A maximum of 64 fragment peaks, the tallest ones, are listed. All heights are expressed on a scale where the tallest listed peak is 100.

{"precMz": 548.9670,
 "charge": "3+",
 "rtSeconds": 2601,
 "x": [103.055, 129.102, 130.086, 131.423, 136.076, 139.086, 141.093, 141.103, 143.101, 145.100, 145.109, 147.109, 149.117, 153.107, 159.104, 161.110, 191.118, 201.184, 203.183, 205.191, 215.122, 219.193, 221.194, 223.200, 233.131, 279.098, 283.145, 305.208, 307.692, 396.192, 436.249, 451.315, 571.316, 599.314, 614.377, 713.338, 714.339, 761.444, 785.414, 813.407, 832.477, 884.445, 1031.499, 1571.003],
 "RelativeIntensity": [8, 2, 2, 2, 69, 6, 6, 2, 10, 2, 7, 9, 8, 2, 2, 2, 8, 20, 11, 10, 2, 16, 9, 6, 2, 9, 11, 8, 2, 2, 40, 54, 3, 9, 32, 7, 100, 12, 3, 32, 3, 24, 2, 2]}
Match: [+304.2054]-MYDVAFYK[+304.2054] 0.99
Modifications: an iTRAQ 8-plex tag on the N-terminus and an iTRAQ 8-plex tag on K8
Elemental formula: C64[13C]14H117N15[15N]2O19S
Mass error: -3.1 ppm
Backbone bonds with an ion: 7 of 7
Protein match: Glutathione S-transferase (A7XZW3)
Residues: 113-120
Species: Ctenopharyngodon idella
Measured neutral mass: 1643.879 Da
Peak annotations: imm(Y) at 136.076; internal-YD at 279.098; cleaved tag at 305.208; y2²⁺ at 307.692; b1 at 436.249; y1 at 451.315; a2 at 571.316; b2 at 599.314; y2 at 614.377; b3 at 714.339; y3 at 761.444; a4 at 785.414; b4 at 813.407; y4 at 832.477; b5 at 884.445

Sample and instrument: Enzyme used for proteolysis: trypsin. MS/MS acquired on Q Exactive.